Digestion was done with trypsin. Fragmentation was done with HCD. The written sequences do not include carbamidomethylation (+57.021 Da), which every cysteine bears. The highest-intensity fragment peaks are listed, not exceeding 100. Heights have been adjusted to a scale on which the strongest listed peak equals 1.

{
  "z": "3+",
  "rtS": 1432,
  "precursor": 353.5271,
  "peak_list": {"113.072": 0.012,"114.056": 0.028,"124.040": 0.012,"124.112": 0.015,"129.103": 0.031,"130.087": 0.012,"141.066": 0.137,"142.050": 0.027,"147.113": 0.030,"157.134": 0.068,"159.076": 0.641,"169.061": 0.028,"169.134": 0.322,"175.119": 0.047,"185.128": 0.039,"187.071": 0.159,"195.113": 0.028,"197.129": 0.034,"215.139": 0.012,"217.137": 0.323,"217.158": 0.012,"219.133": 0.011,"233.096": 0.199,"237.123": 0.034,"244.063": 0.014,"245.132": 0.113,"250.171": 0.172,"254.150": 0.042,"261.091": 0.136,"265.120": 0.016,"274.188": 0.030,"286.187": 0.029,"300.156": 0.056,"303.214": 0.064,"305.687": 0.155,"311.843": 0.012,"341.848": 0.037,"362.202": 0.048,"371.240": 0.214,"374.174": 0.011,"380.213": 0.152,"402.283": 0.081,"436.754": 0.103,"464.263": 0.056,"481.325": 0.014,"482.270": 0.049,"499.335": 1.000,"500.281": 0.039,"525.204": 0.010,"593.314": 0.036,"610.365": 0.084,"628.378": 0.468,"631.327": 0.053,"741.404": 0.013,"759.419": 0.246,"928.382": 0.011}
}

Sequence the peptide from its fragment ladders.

Precursor: m/z 353.5271; charge: 3+; neutral mass: 1057.559 Da.

Start at 19.018 (water plus a proton) and follow the y series from the C-terminus:
y1 147.113: +128.095 = K
y2 303.214: +156.101 = R
y3 402.283: +99.069 = V
y4 499.335: +97.052 = P
y5 628.378: +129.043 = a mass that would fit E
y6 759.419: +131.041 = M
Subtracting the last y ion from MH+: 299.15 = a gap consistent with L/I + W

b ladder, read from the N-terminal end, beginning with a proton (1.007):
b? 187.071: +186.064 = a gap consistent with W, or A + D, or E + G
b? 300.156: +113.085 = L/I

These steps get as far as [186.064]LM[129.043]PVRK, leaving the gaps open. Any L could be I.

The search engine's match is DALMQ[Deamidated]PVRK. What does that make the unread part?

186.064: DA, 186.064 by calculation
129.043: Q[Deamidated], 129.043 by calculation
Calculated mass 1057.559 Da; observed 1057.559 Da.

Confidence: 0.99
Fragment assignments:
147.113	y1+ +K
303.214	y2+ +R
402.283	y3+ +V
499.335	y4+ +P
250.171	y4++
628.378	y5+ +Q[Deamidated]
759.419	y6+ +M
380.213	y6++
436.754	y7++ +L
187.071	b2+ +DA
300.156	b3+ +L
129.103	y1-H2O+
130.087	y1-NH3+
286.187	y2-NH3+
481.325	y4-H2O+
169.061	b2-H2O+
159.076	a2+
157.134	internal-AL-CO
169.134	internal-PV-CO
185.128	internal-AL
197.129	internal-PV
217.137	internal-LM-CO
233.096	internal-MQ[Deamidated]-CO
245.132	internal-LM
261.091	internal-MQ[Deamidated]
374.174	internal-LMQ[Deamidated]
482.270	internal-Q[Deamidated]PVR